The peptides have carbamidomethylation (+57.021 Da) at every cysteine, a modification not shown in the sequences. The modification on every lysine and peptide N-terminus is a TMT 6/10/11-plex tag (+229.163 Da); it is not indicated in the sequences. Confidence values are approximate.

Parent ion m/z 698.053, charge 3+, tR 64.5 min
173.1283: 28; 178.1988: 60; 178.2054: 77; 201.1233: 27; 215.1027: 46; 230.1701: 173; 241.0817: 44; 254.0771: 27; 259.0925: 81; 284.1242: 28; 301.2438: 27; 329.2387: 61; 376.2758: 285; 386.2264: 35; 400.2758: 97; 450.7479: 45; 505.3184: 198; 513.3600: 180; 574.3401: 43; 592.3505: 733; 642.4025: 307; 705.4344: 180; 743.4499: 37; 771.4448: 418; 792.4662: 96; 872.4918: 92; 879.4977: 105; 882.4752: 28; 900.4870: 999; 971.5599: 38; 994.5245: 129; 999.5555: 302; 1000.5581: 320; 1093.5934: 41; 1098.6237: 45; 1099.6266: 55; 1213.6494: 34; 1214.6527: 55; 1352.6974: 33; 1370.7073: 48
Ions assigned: y1 (376.2758), y2 (505.3184), y3 (592.3505), y4 (705.4344), y5 (792.4662), y6 (879.4977), y7 (994.5245), y8 (1093.5934), b1 (329.2387), b2 (400.2758), b3 (513.3600), b4 (642.4025), b5 (771.4448), b6 (900.4870), b7 (999.5555), b8 (1098.6237), b9 (1213.6494), y3-18 (574.3401), a1 (301.2438), a5 (743.4499), a6 (872.4918), a7 (971.5599), SI-28 internal (173.1283), SI internal (201.1233), VD internal (215.1027), EE-18 internal (241.0817), EE internal (259.0925), intact tag (230.1701), b7+i (1000.5581), b8+i (1099.6266)
Match: VALEEEVVDSSISEK - 0.99
Molecular formula: C85[13C]8H156N18[15N]2O33; Calculated mass: 2091.1353 Da; Bonds covered: 14 of 14; Protein: Polymeric immunoglobulin receptor (Pigr, O70570); Position in protein: 585-599; Taxon: Mus musculus; Neutral mass: 2091.137 Da; Stretches of unproven order: none

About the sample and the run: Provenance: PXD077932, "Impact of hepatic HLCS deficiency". This one is from Mus musculus. Enzymatic digestion was performed using trypsin. The spectra come from Orbitrap Fusion Lumos, and fragmentation was by HCD.